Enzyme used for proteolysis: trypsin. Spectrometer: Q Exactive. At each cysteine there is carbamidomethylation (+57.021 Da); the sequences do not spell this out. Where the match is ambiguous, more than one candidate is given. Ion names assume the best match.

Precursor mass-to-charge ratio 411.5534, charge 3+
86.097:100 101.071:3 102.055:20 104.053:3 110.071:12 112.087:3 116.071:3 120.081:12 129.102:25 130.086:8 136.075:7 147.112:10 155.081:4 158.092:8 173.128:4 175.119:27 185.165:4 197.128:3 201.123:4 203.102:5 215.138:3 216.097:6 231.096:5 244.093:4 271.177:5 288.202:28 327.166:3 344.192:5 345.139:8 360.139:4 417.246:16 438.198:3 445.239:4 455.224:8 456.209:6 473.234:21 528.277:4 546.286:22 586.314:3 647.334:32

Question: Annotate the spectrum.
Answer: y(1) (175.119); y(2) (288.202); y(3) (417.246); y(4) (546.286); y(5) (647.334); b(3) (344.192); b(4) (473.234); b(5) (586.314); y(1)-NH3 (158.092); y(2)-NH3 (271.177); y(4)-H2O (528.277); b(3)-NH3 (327.166); b(4)-H2O (455.224); b(4)-NH3 (456.209); a(4) (445.239); int. IT-H2O (197.128); int. TE-CO (203.102); int. IT (215.138); int. TN (216.097); int. TE (231.096); int. NE (244.093); int. TNE (345.139); int. TEE (360.139); immonium L/I (86.097); immonium E (102.055); immonium R-NH3 (112.087)

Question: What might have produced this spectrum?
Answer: KTNEITEELR
Probability correct: 99%

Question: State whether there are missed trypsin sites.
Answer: After K1; 1 in total.